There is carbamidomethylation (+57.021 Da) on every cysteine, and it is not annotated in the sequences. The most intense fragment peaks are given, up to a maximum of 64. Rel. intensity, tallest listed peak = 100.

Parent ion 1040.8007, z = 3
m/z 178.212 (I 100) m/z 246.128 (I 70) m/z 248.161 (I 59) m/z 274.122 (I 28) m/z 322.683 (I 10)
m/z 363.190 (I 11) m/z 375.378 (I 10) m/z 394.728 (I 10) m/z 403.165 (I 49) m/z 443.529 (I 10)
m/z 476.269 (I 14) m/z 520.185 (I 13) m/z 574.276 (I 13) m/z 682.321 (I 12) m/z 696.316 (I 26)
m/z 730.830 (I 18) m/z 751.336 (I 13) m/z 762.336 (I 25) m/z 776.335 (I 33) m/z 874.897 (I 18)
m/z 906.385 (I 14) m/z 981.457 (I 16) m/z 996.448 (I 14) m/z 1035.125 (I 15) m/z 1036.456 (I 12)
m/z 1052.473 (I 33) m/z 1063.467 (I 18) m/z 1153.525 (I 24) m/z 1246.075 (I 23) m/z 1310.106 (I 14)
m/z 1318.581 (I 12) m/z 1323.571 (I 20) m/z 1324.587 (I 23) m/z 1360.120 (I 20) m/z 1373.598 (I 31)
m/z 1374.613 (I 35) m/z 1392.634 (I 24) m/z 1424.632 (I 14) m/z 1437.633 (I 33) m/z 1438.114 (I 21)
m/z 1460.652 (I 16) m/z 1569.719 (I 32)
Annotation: 248.161 is y2 | 363.190 is y3 | 476.269 is y4 | 751.336 is y6 | 1052.473 is y9 | 1153.525 is y10 | 1373.598 is y12 | 1569.719 is y14 | 1310.106 is y22++ | 274.122 is b2 | 403.165 is b3 | 981.457 is b8 | 696.316 is b11++ | 776.335 is b12++ | 1063.467 is b18++ | 574.276 is y5-NH3 | 1374.613 is b11-NH3 | 246.128 is a2 | 1035.125 is prec-NH3+++ | 520.185 is internal-PFCD
First choice: CLEVEGHRLCHCPVGYTGPFCDLDTK [99%]
Calculated mass: 3119.3722 Da; Mass error: +2.6 ppm; Bond coverage: 14 of 25; Precursor neutral mass: 3119.380 Da; Stretches of unproven order: C1-L2, E5-R8, L9-H11, P13-V14, G15-Y16, P19-F20, C21-D22, T25-K26

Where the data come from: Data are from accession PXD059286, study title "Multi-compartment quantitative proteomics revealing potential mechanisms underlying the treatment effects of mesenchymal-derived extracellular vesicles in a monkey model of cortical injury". The origin of the sample is Macaca mulatta. Experimental condition: material: depleted plasma; health: cortical injury of primary motor cortex; time: 14 days after injury (before second infusion). Proteolysis was carried out with trypsin. Acquisition details: instrument Orbitrap Fusion Lumos, fragmentation HCD.